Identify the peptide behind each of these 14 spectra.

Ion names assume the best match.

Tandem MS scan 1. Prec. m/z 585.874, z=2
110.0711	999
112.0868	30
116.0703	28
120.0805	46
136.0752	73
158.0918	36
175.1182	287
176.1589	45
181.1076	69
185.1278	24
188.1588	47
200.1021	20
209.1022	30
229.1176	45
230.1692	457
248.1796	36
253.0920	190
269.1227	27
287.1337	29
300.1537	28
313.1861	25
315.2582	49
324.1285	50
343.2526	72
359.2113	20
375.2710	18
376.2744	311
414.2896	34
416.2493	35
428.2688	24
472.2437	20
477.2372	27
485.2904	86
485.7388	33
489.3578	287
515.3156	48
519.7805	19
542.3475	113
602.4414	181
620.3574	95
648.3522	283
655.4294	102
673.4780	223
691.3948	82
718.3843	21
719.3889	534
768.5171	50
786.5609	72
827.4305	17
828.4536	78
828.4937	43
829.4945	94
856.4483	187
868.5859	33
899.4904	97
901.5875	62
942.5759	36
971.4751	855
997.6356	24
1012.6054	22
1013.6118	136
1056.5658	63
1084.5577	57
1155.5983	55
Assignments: [(175.1182, "y1 +R"), (828.4937, "y7"), (343.2526, "b1 +(+229.16)-I"), (414.2896, "b2 +A"), (542.3475, "b3 +Q"), (655.4294, "b4 +L"), (768.5171, "b5 +I"), (158.0918, "y1-NH3"), (287.1337, "y2-NH3"), (315.2582, "a1"), (112.0868, "immonium R-NH3"), (230.1692, "intact tag")]
Rank 1: (+229.16)-IAQLIVER
Reliability: high, 90%
Alternatives: none in contention
Calculated monoisotopic mass: 1169.7335 Da
Matched intensity: 18%
Residues whose order the peaks leave open: V6-E7

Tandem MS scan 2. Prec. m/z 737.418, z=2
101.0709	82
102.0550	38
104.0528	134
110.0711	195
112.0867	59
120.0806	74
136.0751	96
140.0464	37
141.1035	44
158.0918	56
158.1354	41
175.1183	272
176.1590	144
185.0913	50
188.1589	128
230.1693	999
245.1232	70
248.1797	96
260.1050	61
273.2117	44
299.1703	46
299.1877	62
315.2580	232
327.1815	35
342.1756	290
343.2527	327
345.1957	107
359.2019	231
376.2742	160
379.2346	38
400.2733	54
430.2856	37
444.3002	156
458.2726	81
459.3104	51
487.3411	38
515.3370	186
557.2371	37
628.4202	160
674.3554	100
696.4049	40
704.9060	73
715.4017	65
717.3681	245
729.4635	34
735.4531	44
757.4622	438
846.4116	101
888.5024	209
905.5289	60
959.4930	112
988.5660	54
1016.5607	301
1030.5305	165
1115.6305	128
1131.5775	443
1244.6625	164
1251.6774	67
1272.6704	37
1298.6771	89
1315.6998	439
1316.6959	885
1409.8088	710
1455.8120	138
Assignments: [(175.1183, "y1 +R"), (359.2019, "y3 +PS"), (458.2726, "y4 +V"), (717.3681, "y6 +MQ"), (846.4116, "y7 +E"), (959.4930, "y8 +L"), (1030.5305, "y9 +A"), (1131.5775, "y10 +T"), (343.2527, "b1 +(+229.16)-L"), (444.3002, "b2 +T"), (515.3370, "b3 +A"), (628.4202, "b4 +L"), (757.4622, "b5 +E"), (888.5024, "b6 +M"), (1016.5607, "b7 +Q"), (1115.6305, "b8 +V"), (158.0918, "y1-NH3"), (245.1232, "y2-NH3"), (342.1756, "y3-NH3"), (315.2580, "a1"), (487.3411, "a3"), (729.4635, "a5"), (988.5660, "a7"), (185.0913, "int PS"), (260.1050, "int MQ"), (101.0709, "immonium Q"), (102.0550, "immonium E"), (104.0528, "immonium M"), (112.0867, "immonium R-NH3"), (230.1693, "intact tag")]
Rank 1: (+229.16)-LTALEMQVPSR
Reliability: very high, 99%
Alternatives: none in contention
Calculated monoisotopic mass: 1472.8224 Da
Matched intensity: 56%
Residues whose order the peaks leave open: P9-S10

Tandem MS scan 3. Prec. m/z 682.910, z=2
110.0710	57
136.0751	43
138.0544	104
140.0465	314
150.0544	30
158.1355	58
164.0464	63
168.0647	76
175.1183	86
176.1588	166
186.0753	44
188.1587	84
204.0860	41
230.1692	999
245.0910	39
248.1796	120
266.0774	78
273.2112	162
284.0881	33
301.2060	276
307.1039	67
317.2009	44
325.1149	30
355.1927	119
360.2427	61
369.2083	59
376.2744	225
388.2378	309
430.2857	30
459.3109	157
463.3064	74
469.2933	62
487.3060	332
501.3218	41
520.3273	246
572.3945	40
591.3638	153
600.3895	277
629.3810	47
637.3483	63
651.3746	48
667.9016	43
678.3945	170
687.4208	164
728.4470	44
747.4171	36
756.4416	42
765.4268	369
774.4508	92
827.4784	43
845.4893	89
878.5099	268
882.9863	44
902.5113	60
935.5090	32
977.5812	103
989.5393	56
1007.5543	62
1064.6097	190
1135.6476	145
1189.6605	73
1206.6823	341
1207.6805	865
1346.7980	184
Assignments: [(376.2744, "y1 +K(+229.16)"), (463.3064, "y2 +S"), (520.3273, "y3 +G"), (591.3638, "y4 +A"), (678.3945, "y5 +S"), (765.4268, "y6 +S"), (878.5099, "y7 +L"), (977.5812, "y8 +V"), (1064.6097, "y9 +S"), (301.2060, "b1 +(+229.16)-A"), (388.2378, "b2 +S"), (487.3060, "b3 +V"), (600.3895, "b4 +L"), (687.4208, "b5 +S"), (774.4508, "b6 +S"), (845.4893, "b7 +A"), (902.5113, "b8 +G"), (989.5393, "b9 +S"), (747.4171, "y6-H2O"), (469.2933, "b3-H2O"), (756.4416, "b6-H2O"), (827.4784, "b7-H2O"), (273.2112, "a1"), (360.2427, "a2"), (459.3109, "a3"), (572.3945, "a4"), (230.1692, "intact tag")]
Rank 1: (+229.16)-ASVLSSAGSK(+229.16)
Reliability: very high, 99%
Alternatives: none in contention
Calculated monoisotopic mass: 1363.8077 Da
Matched intensity: 57%
Residues whose order the peaks leave open: none

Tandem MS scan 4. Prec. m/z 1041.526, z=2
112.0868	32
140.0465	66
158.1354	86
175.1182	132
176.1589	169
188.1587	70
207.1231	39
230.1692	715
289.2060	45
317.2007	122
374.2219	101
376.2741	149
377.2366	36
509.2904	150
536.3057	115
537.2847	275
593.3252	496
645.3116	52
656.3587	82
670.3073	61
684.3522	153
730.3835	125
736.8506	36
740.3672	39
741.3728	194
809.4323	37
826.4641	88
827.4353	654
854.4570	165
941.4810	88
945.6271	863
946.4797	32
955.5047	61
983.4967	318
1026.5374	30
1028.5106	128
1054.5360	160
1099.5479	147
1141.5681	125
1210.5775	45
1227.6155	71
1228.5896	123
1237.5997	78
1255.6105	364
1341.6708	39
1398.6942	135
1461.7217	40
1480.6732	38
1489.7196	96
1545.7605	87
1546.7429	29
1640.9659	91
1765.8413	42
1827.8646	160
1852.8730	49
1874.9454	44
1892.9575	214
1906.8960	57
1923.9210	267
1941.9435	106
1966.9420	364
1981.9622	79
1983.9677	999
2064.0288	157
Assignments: [(376.2741, "y1 +K(+229.16)"), (536.3057, "y2 +C(+57.02)"), (593.3252, "y3 +G"), (730.3835, "y4 +H"), (827.4353, "y5 +P"), (941.4810, "y6 +N"), (1028.5106, "y7 +S"), (1099.5479, "y8 +A"), (1228.5896, "y9 +E"), (1341.6708, "y10 +L"), (1398.6942, "y11 +G"), (1545.7605, "y12 +F"), (1765.8413, "y14 +GY"), (317.2007, "b1 +(+229.16)-S"), (374.2219, "b2 +G"), (537.2847, "b3 +Y"), (684.3522, "b4 +F"), (741.3728, "b5 +G"), (854.4570, "b6 +L"), (983.4967, "b7 +E"), (1054.5360, "b8 +A"), (1141.5681, "b9 +S"), (1255.6105, "b10 +N"), (1489.7196, "b12 +PH"), (1546.7429, "b13 +G"), (1210.5775, "y9-H2O"), (1237.5997, "b10-H2O"), (736.8506, "b12-NH3²⁺"), (289.2060, "a1"), (509.2904, "a3"), (656.3587, "a4"), (826.4641, "a6"), (955.5047, "a7"), (1026.5374, "a8"), (1227.6155, "a10"), (1461.7217, "a12"), (230.1692, "intact tag")]
Rank 1: (+229.16)-SGYFGLEASNPHGC(+57.02)K(+229.16)
Reliability: very high, 99%
Alternatives: none in contention
Calculated monoisotopic mass: 2081.0406 Da
Matched intensity: 57%
Residues whose order the peaks leave open: none

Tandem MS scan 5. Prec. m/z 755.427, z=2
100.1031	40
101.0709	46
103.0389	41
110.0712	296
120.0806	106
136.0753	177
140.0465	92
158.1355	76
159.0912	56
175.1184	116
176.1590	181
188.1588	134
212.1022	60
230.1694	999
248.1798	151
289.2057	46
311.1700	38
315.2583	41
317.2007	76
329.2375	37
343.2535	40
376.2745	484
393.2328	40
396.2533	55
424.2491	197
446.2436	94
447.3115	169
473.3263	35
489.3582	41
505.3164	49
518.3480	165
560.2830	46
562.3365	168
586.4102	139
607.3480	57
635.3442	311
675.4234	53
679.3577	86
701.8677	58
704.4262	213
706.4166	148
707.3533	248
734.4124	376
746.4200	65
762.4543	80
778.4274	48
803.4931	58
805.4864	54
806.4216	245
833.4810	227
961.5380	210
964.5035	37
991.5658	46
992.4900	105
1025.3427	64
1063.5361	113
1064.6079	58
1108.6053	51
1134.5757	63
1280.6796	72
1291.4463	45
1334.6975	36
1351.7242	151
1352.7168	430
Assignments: [(376.2745, "y1 +K(+229.16)"), (447.3115, "y2 +A"), (518.3480, "y3 +A"), (704.4262, "y4 +W"), (803.4931, "y5 +V"), (1064.6079, "y8 +GGF"), (317.2007, "b1 +(+229.16)-S"), (446.2436, "b2 +E"), (560.2830, "b4 +GG"), (707.3533, "b5 +F"), (806.4216, "b6 +V"), (1063.5361, "b8 +WA"), (1134.5757, "b9 +A"), (289.2057, "a1"), (679.3577, "a5"), (778.4274, "a6"), (746.4200, "prec-H2O²⁺"), (120.0806, "immonium F"), (159.0912, "immonium W"), (230.1694, "intact tag")]
Rank 1: (+229.16)-SEGGFVWAAK(+229.16)
Reliability: very high, 99%
Alternatives: none in contention
Calculated monoisotopic mass: 1508.8393 Da
Matched intensity: 41%
Residues whose order the peaks leave open: none

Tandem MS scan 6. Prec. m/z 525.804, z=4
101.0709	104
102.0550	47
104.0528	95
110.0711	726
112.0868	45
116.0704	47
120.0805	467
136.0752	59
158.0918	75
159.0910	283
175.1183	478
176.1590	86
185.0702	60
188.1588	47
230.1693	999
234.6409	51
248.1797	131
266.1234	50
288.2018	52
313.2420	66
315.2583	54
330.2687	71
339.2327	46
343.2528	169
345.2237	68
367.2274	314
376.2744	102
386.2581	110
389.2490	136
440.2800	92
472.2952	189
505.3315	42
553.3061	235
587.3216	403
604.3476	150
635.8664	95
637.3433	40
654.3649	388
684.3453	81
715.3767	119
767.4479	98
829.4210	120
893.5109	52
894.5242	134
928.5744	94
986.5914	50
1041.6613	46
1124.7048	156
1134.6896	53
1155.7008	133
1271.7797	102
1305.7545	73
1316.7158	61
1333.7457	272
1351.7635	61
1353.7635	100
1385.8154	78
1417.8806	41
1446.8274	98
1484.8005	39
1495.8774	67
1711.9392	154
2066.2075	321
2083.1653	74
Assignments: [(175.1183, "y1 +R"), (288.2018, "y2 +I"), (389.2490, "y3 +T"), (654.3649, "y5 +HQ"), (767.4479, "y6 +L"), (1124.7048, "y7 +K(+229.16)"), (1271.7797, "y8 +F"), (1385.8154, "y9 +N"), (343.2528, "b1 +(+229.16)-L"), (472.2952, "b2 +E"), (587.3216, "b3 +D"), (715.3767, "b4 +Q"), (829.4210, "b5 +N"), (1333.7457, "b7 +FK(+229.16)"), (1446.8274, "b8 +L"), (1711.9392, "b10 +HQ"), (158.0918, "y1-NH3"), (637.3433, "y5-NH3"), (1316.7158, "b7-NH3"), (315.2583, "a1"), (1305.7545, "a7"), (266.1234, "int HQ"), (505.3315, "int FK(+229.16)"), (101.0709, "immonium Q"), (102.0550, "immonium E"), (110.0711, "immonium H"), (112.0868, "immonium R-NH3"), (120.0805, "immonium F"), (230.1693, "intact tag")]
Rank 1: (+229.16)-LEDQNFK(+229.16)LHQTIR
Reliability: very high, 99%
Alternatives: none in contention
Calculated monoisotopic mass: 2099.1893 Da
Matched intensity: 62%
Residues whose order the peaks leave open: H9-Q10

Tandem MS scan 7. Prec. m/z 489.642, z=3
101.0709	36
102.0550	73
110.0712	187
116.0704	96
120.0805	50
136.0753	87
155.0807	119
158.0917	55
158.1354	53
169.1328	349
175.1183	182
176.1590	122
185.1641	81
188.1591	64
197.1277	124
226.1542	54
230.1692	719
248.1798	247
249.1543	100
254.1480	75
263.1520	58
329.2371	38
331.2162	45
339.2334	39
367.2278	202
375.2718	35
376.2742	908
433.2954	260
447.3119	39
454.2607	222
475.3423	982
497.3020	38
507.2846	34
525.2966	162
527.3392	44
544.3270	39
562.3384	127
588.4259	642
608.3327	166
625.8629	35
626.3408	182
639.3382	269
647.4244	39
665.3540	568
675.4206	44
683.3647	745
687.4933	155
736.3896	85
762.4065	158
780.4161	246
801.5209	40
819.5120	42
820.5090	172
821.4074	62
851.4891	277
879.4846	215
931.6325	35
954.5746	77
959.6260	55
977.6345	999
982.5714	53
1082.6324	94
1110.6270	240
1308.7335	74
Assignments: [(376.2742, "y1 +K(+229.16)"), (475.3423, "y2 +V"), (588.4259, "y3 +I"), (687.4933, "y4 +V"), (367.2278, "b1 +(+229.16)-H"), (454.2607, "b2 +S"), (525.2966, "b3 +A"), (263.1520, "b3²⁺"), (626.3408, "b4 +T"), (683.3647, "b5 +G"), (780.4161, "b6 +P"), (879.4846, "b7 +V"), (507.2846, "b3-H2O"), (254.1480, "b3-H2O²⁺"), (608.3327, "b4-H2O"), (665.3540, "b5-H2O"), (762.4065, "b6-H2O"), (339.2334, "a1"), (497.3020, "a3"), (851.4891, "a7"), (155.0807, "int GP"), (169.1328, "int PV-CO"), (197.1277, "int PV"), (110.0712, "immonium H"), (230.1692, "intact tag")]
Rank 1: (+229.16)-HSATGPVIVK(+229.16)
Reliability: very high, 99%
Alternatives: none in contention
Calculated monoisotopic mass: 1465.9022 Da
Matched intensity: 64%
Residues whose order the peaks leave open: none

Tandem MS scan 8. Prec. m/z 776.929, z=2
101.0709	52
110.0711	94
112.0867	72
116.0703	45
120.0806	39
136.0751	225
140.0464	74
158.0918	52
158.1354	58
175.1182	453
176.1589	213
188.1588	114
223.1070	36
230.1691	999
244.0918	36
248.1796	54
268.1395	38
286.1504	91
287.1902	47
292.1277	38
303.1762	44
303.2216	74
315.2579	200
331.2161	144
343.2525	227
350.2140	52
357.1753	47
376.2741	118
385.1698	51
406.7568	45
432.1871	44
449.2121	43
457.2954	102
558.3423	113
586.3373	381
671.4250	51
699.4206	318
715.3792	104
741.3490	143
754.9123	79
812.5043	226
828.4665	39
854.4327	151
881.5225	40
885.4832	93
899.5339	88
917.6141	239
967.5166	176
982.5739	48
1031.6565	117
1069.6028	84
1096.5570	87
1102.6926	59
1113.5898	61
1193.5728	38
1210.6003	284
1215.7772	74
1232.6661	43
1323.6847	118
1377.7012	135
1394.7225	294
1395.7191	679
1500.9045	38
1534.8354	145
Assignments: [(175.1182, "y1 +R"), (303.1762, "y2 +Q"), (741.3490, "y6"), (854.4327, "y7 +I"), (967.5166, "y8 +I"), (1096.5570, "y9 +E"), (1210.6003, "y10 +N"), (343.2525, "b1 +(+229.16)-L"), (457.2954, "b2 +N"), (586.3373, "b3 +E"), (699.4206, "b4 +I"), (812.5043, "b5 +I"), (899.5339, "b6 +S"), (158.0918, "y1-NH3"), (286.1504, "y2-NH3"), (449.2121, "y3-NH3"), (1193.5728, "y10-NH3"), (881.5225, "b6-H2O"), (982.5739, "b7-H2O"), (1069.6028, "b8-H2O"), (1232.6661, "b9-H2O"), (315.2579, "a1"), (558.3423, "a3"), (671.4250, "a4"), (244.0918, "int NE"), (292.1277, "int YQ"), (357.1753, "int NEI"), (101.0709, "immonium Q"), (112.0867, "immonium R-NH3"), (136.0751, "immonium Y"), (230.1691, "intact tag")]
Rank 1: (+229.16)-LNEIISTSYQR
Reliability: very high, 99%
Alternatives: none in contention
Calculated monoisotopic mass: 1551.8460 Da
Matched intensity: 58%
Residues whose order the peaks leave open: T7-Y9

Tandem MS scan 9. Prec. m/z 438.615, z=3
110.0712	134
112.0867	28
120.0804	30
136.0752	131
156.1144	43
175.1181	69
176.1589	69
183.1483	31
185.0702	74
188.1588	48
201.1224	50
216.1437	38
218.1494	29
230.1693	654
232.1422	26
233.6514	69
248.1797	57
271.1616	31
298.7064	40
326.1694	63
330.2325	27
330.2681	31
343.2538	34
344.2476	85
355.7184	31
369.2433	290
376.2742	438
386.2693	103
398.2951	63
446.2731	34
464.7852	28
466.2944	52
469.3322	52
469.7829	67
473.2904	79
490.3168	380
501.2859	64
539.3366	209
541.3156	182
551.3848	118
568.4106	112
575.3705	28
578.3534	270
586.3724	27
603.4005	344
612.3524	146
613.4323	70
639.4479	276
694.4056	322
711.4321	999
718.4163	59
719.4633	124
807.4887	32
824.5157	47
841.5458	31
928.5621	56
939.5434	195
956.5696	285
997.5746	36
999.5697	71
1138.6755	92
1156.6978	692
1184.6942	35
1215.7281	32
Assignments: [(376.2742, "y1 +K(+229.16)"), (490.3168, "y2 +N"), (603.4005, "y3 +L"), (928.5621, "y6 +PLD"), (464.7852, "y6²⁺"), (386.2693, "b1 +(+229.16)-R"), (298.7064, "b3²⁺ +PL"), (711.4321, "b4 +D"), (824.5157, "b5 +L"), (469.7829, "b6²⁺ +N"), (473.2904, "y2-NH3"), (586.3724, "y3-NH3"), (466.2944, "b2-NH3"), (233.6514, "b2-NH3²⁺"), (694.4056, "b4-NH3"), (807.4887, "b5-NH3"), (568.4106, "a3"), (326.1694, "int PLD"), (112.0867, "immonium R-NH3"), (230.1693, "intact tag")]
Rank 1: (+229.16)-RPLDLNK(+229.16)
Reliability: very high, 99%
Alternatives: none in contention
Calculated monoisotopic mass: 1312.8233 Da
Matched intensity: 47%
Residues whose order the peaks leave open: P2-L3

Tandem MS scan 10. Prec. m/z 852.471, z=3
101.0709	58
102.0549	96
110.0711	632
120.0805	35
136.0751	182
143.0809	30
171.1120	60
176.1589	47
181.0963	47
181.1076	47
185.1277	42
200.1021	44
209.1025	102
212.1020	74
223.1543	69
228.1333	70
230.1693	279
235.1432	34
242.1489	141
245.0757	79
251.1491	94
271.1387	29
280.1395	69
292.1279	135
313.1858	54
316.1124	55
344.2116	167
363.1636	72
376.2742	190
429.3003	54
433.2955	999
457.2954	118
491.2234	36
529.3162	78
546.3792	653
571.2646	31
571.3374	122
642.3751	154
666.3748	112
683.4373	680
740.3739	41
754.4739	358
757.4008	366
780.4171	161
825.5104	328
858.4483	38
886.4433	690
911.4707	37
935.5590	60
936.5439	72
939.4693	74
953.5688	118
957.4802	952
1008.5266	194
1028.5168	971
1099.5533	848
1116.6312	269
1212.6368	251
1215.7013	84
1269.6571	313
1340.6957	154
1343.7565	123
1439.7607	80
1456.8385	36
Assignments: [(376.2742, "y1 +K(+229.16)"), (433.2955, "y2 +G"), (546.3792, "y3 +L"), (683.4373, "y4 +H"), (754.4739, "y5 +A"), (825.5104, "y6 +A"), (953.5688, "y7 +Q"), (1116.6312, "y8 +Y"), (1215.7013, "y9 +V"), (1343.7565, "y11 +GA"), (1456.8385, "y12 +L"), (344.2116, "b1 +(+229.16)-N"), (457.2954, "b2 +I"), (571.3374, "b3 +N"), (642.3751, "b4 +A"), (757.4008, "b5 +D"), (886.4433, "b6 +E"), (957.4802, "b7 +A"), (1028.5168, "b8 +A"), (1099.5533, "b9 +A"), (1212.6368, "b10 +L"), (1269.6571, "b11 +G"), (1340.6957, "b12 +A"), (1439.7607, "b13 +V"), (936.5439, "y7-NH3"), (740.3739, "b5-NH3"), (939.4693, "b7-H2O"), (429.3003, "a2"), (858.4483, "a6"), (143.0809, "int AA"), (171.1120, "int LG"), (181.1076, "int AH-CO"), (185.1277, "int AL"), (200.1021, "int QA"), (209.1025, "int AH"), (223.1543, "int HL-CO"), (228.1333, "int IN"), (242.1489, "int ALG"), (245.0757, "int DE"), (251.1491, "int HL"), (271.1387, "int QAA"), (280.1395, "int AAH"), (292.1279, "int YQ"), (313.1858, "int AALG"), (316.1124, "int ADE"), (363.1636, "int YQA"), (101.0709, "immonium Q"), (102.0549, "immonium E"), (110.0711, "immonium H"), (136.0751, "immonium Y"), (230.1693, "intact tag")]
Rank 1: (+229.16)-NINADEAAALGAVYQAAHLGK(+229.16)
Reliability: very high, 99%
Alternatives: none in contention
Calculated monoisotopic mass: 2554.3909 Da
Matched intensity: 93%
Residues whose order the peaks leave open: none

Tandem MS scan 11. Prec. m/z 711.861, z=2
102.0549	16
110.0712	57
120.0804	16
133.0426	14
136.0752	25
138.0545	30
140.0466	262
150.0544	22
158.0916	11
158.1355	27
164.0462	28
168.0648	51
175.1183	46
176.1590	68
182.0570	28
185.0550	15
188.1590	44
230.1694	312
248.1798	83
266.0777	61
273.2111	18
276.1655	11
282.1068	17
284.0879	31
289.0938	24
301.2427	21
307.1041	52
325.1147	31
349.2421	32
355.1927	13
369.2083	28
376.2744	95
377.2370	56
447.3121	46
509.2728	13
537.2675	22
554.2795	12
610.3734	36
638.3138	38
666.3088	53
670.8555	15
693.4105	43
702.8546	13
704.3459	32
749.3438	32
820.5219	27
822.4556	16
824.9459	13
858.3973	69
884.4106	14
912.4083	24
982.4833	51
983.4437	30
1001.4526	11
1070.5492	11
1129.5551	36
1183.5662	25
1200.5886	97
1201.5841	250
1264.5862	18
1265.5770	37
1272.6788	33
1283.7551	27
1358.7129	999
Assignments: [(376.2744, "y1 +K(+229.16)"), (447.3121, "y2 +A"), (610.3734, "y3 +Y"), (377.2370, "b1 +(+229.16)-F"), (537.2675, "b2 +C(+57.02)"), (666.3088, "b3 +E"), (693.4105, "y4-CH4SO"), (822.4556, "y5-CH4SO"), (982.4833, "y6-CH4SO"), (749.3438, "b4-CH4SO"), (912.4083, "b5-CH4SO"), (983.4437, "b6-CH4SO"), (349.2421, "a1"), (509.2728, "a2"), (638.3138, "a3"), (702.8546, "prec-H2O²⁺"), (102.0549, "immonium E"), (120.0804, "immonium F"), (133.0426, "immonium C(cam)"), (136.0752, "immonium Y"), (230.1694, "intact tag")]
Rank 1: (+229.16)-FC(+57.02)EM(+15.99)YAK(+229.16)
Reliability: high, 90%
Alternatives: none in contention
Calculated monoisotopic mass: 1421.7089 Da
Matched intensity: 26%
Residues whose order the peaks leave open: none

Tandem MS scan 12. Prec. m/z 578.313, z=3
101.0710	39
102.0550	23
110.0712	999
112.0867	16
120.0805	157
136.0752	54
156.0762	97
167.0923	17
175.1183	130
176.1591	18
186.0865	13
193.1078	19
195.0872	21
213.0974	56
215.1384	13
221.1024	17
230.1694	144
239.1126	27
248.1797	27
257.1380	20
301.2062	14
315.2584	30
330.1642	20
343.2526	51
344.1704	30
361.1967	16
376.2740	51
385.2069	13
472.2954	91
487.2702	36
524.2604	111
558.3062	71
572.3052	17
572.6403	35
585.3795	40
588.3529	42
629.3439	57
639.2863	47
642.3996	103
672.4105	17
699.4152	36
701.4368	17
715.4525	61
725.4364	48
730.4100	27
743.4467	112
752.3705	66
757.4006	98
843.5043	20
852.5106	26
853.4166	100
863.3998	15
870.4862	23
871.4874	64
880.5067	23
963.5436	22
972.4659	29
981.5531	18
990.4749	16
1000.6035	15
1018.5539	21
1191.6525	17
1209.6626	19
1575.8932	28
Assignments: [(175.1183, "y1 +R"), (361.1967, "y2 +W"), (524.2604, "y3 +Y"), (639.2863, "y4 +D"), (752.3705, "y5 +L"), (853.4166, "y6 +T"), (990.4749, "y7 +H"), (343.2526, "b1 +(+229.16)-I"), (472.2954, "b2 +E"), (585.3795, "b3 +L"), (642.3996, "b4 +G"), (743.4467, "b5 +T"), (880.5067, "b6 +H"), (981.5531, "b7 +T"), (1209.6626, "b9 +LD"), (344.1704, "y2-NH3"), (972.4659, "y7-H2O"), (725.4364, "b5-H2O"), (963.5436, "b7-H2O"), (1191.6525, "b9-H2O"), (315.2584, "a1"), (715.4525, "a5"), (852.5106, "a6"), (572.3052, "prec-H2O³⁺"), (572.6403, "prec-NH3³⁺"), (215.1384, "int TL"), (221.1024, "int TH-H2O"), (239.1126, "int TH"), (330.1642, "int TLD"), (102.0550, "immonium E"), (110.0712, "immonium H"), (112.0867, "immonium R-NH3"), (136.0752, "immonium Y"), (230.1694, "intact tag")]
Rank 1: (+229.16)-IELGTHTLDYWR
Reliability: very high, 99%
Alternatives: none in contention
Calculated monoisotopic mass: 1731.9147 Da
Matched intensity: 69%
Residues whose order the peaks leave open: none

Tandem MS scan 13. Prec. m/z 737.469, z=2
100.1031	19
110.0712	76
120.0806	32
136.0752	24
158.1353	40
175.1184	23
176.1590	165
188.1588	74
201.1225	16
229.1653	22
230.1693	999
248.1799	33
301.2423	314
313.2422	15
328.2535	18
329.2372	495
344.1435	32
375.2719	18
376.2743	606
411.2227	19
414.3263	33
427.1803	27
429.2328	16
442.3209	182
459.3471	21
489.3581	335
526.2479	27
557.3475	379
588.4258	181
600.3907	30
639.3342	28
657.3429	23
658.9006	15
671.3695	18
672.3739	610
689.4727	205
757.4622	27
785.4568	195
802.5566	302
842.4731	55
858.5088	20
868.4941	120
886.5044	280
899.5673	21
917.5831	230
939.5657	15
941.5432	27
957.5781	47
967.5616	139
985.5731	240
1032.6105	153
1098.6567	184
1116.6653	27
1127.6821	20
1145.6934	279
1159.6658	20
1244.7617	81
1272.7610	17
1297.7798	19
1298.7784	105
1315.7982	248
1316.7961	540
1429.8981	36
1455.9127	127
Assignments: [(376.2743, "y1 +K(+229.16)"), (489.3581, "y2 +I"), (588.4258, "y3 +V"), (689.4727, "y4 +T"), (802.5566, "y5 +L"), (917.5831, "y6 +D"), (1032.6105, "y7 +D"), (1145.6934, "y8 +L"), (329.2372, "b1 +(+229.16)-V"), (442.3209, "b2 +L"), (557.3475, "b3 +D"), (672.3739, "b4 +D"), (785.4568, "b5 +L"), (886.5044, "b6 +T"), (985.5731, "b7 +V"), (1098.6567, "b8 +I"), (899.5673, "y6-H2O"), (1127.6821, "y8-H2O"), (868.4941, "b6-H2O"), (967.5616, "b7-H2O"), (301.2423, "a1"), (414.3263, "a2"), (757.4622, "a5"), (858.5088, "a6"), (957.5781, "a7"), (201.1225, "int TV"), (344.1435, "int LDD"), (429.2328, "int DLTV"), (230.1693, "intact tag")]
Rank 1: (+229.16)-VLDDLTVIK(+229.16)
Reliability: very high, 99%
Alternatives: none in contention
Calculated monoisotopic mass: 1472.9220 Da
Matched intensity: 76%
Residues whose order the peaks leave open: none

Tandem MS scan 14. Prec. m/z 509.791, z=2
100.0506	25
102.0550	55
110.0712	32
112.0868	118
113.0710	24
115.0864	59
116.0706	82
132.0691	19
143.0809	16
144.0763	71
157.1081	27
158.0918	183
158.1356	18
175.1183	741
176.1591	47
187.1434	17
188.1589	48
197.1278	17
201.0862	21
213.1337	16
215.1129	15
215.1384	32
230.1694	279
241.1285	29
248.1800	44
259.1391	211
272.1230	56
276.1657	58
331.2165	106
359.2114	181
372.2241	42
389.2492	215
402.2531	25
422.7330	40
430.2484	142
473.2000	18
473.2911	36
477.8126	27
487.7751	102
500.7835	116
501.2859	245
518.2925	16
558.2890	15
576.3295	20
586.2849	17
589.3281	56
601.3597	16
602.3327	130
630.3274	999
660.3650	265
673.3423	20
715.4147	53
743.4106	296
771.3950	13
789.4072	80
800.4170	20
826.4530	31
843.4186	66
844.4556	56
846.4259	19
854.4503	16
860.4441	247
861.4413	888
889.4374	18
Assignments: [(175.1183, "y1 +R"), (276.1657, "y2 +T"), (389.2492, "y3 +I"), (518.2925, "y4 +E"), (589.3281, "y5 +A"), (660.3650, "y6 +A"), (359.2114, "b1 +(+229.16)-E"), (430.2484, "b2 +A"), (501.2859, "b3 +A"), (630.3274, "b4 +E"), (743.4106, "b5 +I"), (844.4556, "b6 +T"), (157.1081, "y1-H2O"), (158.0918, "y1-NH3"), (259.1391, "y2-NH3"), (372.2241, "y3-NH3"), (826.4530, "b6-H2O"), (331.2165, "a1"), (402.2531, "a2"), (473.2911, "a3"), (602.3327, "a4"), (715.4147, "a5"), (500.7835, "prec-H2O²⁺"), (115.0864, "int AA-CO"), (143.0809, "int AA"), (187.1434, "int IT-CO"), (197.1278, "int IT-H2O"), (201.0862, "int AE"), (215.1384, "int IT"), (272.1230, "int AAE"), (102.0550, "immonium E"), (112.0868, "immonium R-NH3"), (230.1694, "intact tag")]
Rank 1: (+229.16)-EAAEITR
Reliability: very high, 99%
Alternatives: none in contention
Calculated monoisotopic mass: 1017.5658 Da
Matched intensity: 70%
Residues whose order the peaks leave open: none

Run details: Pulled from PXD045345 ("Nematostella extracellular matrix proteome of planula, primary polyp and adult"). The sample was prepared from Nematostella vectensis. Proteins were subjected to digestion with trypsin. MS used: Q Exactive.